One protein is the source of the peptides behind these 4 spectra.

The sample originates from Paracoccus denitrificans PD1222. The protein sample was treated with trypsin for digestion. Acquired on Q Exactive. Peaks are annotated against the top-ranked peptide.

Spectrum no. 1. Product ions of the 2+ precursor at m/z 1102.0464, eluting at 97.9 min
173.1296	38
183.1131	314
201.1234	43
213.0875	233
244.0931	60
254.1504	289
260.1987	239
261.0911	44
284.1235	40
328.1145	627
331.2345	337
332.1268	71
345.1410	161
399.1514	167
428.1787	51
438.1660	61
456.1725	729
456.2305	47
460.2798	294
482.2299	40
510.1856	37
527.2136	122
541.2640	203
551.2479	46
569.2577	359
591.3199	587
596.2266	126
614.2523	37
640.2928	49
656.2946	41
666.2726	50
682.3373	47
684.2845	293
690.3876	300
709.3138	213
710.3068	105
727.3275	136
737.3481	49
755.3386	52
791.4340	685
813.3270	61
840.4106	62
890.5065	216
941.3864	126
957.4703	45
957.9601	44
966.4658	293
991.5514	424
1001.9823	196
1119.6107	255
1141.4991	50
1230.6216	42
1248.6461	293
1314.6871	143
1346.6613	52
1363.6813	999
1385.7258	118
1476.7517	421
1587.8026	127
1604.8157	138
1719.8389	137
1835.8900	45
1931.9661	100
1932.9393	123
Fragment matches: 173.1296 a2, 183.1131 b2-H2O, 201.1234 b2, 213.0875 internal-PD, 244.0931 internal-DQ, 254.1504 b3-H2O, 260.1987 y2, 261.0911 internal-ME, 284.1235 internal-APD, 328.1145 internal-PDD, 331.2345 y3, 332.1268 internal-MEA, 399.1514 internal-APDD, 456.1725 internal-PDDQ, 460.2798 y4, 569.2577 internal-PDDQI, 591.3199 y5, 682.3373 y12^2, 684.2845 internal-PDDQID, 690.3876 y6, 709.3138 b7-H2O, 710.3068 b7-NH3, 727.3275 b7, 791.4340 y7, 840.4106 b8, 890.5065 y8, 957.4703 y17-H2O^2, 957.9601 y17-NH3^2, 966.4658 y17^2, 991.5514 y9, 1001.9823 y18^2, 1119.6107 y10, 1230.6216 y11-H2O, 1248.6461 y11, 1346.6613 y12-NH3, 1363.6813 y12, 1476.7517 y13, 1587.8026 y14-NH3, 1604.8157 y14, 1719.8389 y15
Leading candidate: ISAPDDQIDEQTVTVMEALK [99%]

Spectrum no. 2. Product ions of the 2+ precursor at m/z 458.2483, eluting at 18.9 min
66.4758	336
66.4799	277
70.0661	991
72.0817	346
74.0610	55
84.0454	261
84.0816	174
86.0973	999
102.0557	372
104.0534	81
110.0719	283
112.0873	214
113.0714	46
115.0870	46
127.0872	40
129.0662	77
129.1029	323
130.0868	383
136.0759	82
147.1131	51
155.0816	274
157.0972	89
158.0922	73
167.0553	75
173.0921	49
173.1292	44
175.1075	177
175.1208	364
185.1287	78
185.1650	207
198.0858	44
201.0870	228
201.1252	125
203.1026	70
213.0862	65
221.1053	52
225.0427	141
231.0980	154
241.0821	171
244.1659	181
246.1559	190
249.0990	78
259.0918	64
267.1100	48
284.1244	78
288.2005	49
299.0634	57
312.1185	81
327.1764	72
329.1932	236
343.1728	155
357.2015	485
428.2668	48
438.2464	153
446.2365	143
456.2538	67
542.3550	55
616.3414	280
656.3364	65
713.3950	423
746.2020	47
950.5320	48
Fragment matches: 70.0661 P immonium, 74.0610 a1, 84.0454 E-H2O immonium, 86.0973 L/I immonium, 102.0557 E immonium, 112.0873 R-NH3 immonium, 158.0922 y1-NH3, 175.1075 a2, 175.1208 y1, 203.1026 b2, 246.1559 y2, 357.2015 y7^2, 446.2365 y4, 616.3414 y6, 713.3950 y7
Leading candidate: TTPGIAEAR [99%]

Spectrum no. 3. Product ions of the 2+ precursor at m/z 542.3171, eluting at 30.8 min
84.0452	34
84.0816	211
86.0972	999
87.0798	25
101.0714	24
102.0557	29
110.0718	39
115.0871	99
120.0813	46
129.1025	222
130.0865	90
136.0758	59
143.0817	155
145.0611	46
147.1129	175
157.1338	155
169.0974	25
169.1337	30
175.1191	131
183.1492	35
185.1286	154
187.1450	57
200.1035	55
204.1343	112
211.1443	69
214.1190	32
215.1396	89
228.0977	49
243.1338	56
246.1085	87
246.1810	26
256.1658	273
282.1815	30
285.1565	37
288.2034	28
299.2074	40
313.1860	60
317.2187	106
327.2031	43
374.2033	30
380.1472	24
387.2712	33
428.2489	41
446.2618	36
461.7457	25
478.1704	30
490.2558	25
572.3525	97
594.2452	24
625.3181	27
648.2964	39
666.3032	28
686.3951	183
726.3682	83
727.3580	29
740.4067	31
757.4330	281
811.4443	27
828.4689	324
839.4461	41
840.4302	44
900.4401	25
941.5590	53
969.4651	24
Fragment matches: 84.0452 Q-NH3 immonium, 86.0972 L/I immonium, 101.0714 Q immonium, 115.0871 a2, 143.0817 b2, 157.1338 internal-AL-CO, 175.1191 y1, 185.1286 internal-AL, 256.1658 b3, 285.1565 internal-GQV, 288.2034 y2, 299.2074 a4, 327.2031 b4, 387.2712 y3, 572.3525 y5, 686.3951 y6, 740.4067 y7-NH3, 757.4330 y7, 811.4443 y8-NH3, 828.4689 y8, 941.5590 y9
Leading candidate: AALAANGQVIR [99%]

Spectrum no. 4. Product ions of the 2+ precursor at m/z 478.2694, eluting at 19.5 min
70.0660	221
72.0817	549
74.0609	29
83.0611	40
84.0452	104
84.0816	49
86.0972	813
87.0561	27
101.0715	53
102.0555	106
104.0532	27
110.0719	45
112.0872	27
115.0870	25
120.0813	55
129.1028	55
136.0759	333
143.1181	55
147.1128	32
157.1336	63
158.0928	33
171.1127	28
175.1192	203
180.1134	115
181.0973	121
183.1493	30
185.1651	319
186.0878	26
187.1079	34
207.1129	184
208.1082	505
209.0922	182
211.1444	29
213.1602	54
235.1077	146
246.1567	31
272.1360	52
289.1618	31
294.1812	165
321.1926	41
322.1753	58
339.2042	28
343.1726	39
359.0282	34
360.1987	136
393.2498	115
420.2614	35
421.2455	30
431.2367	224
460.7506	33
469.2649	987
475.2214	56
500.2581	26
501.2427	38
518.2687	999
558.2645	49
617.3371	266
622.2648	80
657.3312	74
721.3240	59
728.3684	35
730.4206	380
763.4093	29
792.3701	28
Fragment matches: 70.0660 P immonium, 72.0817 V immonium, 84.0452 Q-NH3 immonium, 86.0972 L/I immonium, 87.0561 N immonium, 101.0715 a1, 112.0872 R-NH3 immonium, 158.0928 y1-NH3, 175.1192 y1, 183.1493 internal-PL-CO, 185.1651 internal-LV-CO, 186.0878 internal-AN, 187.1079 internal-VS, 208.1082 b2-H2O, 209.0922 b2-NH3, 211.1444 internal-PL, 213.1602 internal-LV, 272.1360 y2-NH3, 289.1618 y2, 321.1926 b3-H2O, 322.1753 b3-NH3, 339.2042 b3, 343.1726 y3-NH3, 360.1987 y3, 420.2614 b4-H2O, 421.2455 b4-NH3, 431.2367 y4, 469.2649 prec-H2O^2, 500.2581 y5-H2O, 501.2427 y5-NH3, 518.2687 y5, 617.3371 y6, 730.4206 y7, 763.4093 b8-H2O
Leading candidate: QPLVSAANR [99%]

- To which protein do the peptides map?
  Cell division protein FtsX (Pden_2016, A1B3L4).

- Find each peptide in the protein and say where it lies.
  ISAPDDQIDEQTVTVMEALK (80-99), TTPGIAEAR (100-108), QPLVSAANR (173-181), AALAANGQVIR (207-217).

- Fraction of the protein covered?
  Sequence coverage is 16% (49 of 309 residues).